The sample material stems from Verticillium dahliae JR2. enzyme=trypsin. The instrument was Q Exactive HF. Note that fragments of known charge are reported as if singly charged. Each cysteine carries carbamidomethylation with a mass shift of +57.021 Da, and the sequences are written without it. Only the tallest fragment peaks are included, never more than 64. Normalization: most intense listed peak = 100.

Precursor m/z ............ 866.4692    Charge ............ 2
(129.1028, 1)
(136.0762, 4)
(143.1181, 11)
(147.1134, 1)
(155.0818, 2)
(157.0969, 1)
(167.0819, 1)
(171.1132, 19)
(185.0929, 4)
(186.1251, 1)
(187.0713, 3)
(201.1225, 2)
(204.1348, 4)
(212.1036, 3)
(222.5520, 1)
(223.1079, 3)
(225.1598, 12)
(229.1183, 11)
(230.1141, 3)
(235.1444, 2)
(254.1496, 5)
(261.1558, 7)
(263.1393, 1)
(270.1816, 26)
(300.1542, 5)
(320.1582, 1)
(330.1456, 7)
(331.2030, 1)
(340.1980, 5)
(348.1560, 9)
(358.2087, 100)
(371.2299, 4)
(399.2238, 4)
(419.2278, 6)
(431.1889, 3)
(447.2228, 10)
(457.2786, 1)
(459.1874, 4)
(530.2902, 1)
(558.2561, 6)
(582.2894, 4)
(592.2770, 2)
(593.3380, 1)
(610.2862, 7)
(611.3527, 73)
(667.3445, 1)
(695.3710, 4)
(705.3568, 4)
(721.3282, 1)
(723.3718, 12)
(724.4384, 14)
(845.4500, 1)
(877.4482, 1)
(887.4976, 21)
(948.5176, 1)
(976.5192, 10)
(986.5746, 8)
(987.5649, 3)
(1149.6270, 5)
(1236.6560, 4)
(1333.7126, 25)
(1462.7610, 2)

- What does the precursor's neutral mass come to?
  First m/z − 1.00728, then × 2: 1730.924 Da.

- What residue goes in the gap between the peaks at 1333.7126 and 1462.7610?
  The difference is 129.0484, which corresponds to glutamate (E), residue mass 129.0426.

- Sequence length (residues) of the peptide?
  17 residues in total.

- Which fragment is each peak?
  y(1)+ +K at 147.1134, y(2)+ +G at 204.1348, y(3)+ +G at 261.1558, y(4)+ +P at 358.2087, y(5)+ +V at 457.2786, y(7)+ +PG at 611.3527, y(8)+ +L at 724.4384, y(9)+ +Y at 887.4976, y(10)+ +V at 986.5746, y(11)+ +Y at 1149.6270, y(12)+ +S at 1236.6560, y(13)+ +P at 1333.7126, y(14)+ +E at 1462.7610, b(2)+ +GL at 171.1132, b(3)+ +V at 270.1816, b(4)+ +E at 399.2238, b(8)+ at 845.4500, y(1)-H2O+ at 129.1028, y(2)-H2O+ at 186.1251, y(4)-H2O+ at 340.1980, y(14)-NH3++ at 723.3718, a(2)+ at 143.1181, a(4)+ at 371.2299, int. PG at 155.0818, int. GV at 157.0969, int. PS-H2O at 167.0819, int. PS at 185.0929, int. VE-CO at 201.1225, int. PGG at 212.1036, int. VE at 229.1183, int. YV-CO at 235.1444, int. PGV at 254.1496, int. YV at 263.1393, int. PSY-H2O at 330.1456, int. PSY at 348.1560, int. PSYV at 447.2228, int. PSYVY at 610.2862, immonium Y at 136.0762

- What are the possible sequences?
  GLVEPSYVYLPGVPGGK
Confidence in the match: 0.99
Other possibilities: nothing close

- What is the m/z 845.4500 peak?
  m/z: 845.4500 | Ion: b(8)+ | Description: the first 8 residues (GLVEPSYV), charge 1+

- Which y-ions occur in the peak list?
  y1, y2, y3, y4, y5, y7, y8, y9, y10, y11, y12, y13 and y14.

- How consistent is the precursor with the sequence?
  The error is -0.3 ppm, given a calculated m/z of 866.4694.